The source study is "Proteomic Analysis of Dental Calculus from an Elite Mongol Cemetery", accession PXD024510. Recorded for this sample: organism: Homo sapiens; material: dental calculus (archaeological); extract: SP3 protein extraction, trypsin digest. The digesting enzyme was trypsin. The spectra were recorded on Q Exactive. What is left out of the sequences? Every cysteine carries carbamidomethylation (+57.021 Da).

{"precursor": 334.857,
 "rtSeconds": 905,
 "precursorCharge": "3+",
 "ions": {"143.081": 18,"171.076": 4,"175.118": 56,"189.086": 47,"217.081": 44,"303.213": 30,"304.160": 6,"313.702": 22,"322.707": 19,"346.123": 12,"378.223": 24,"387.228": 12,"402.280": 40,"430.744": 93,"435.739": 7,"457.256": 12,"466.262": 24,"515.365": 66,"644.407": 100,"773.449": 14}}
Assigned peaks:
644.41  y5
430.74  y7(2+)
515.37  y4
175.12  y1
189.09  int SE-28
217.08  int SE
402.28  y3
303.21  y2
378.22  y6-18(2+)
466.26  y8(2+)
313.70  y5-18(2+)
322.71  y5(2+)
143.08  b2
773.45  y6
346.12  int SEE
387.23  y6(2+)
457.26  y8-18(2+)
Candidate: AASEELVKR
Assignment confidence: confident, 99%
Modifications: none
Share of listed intensity explained: 97%
Bond coverage: 8 of 8
Observed mass: 1001.549 Da
Residues whose order the peaks leave open: none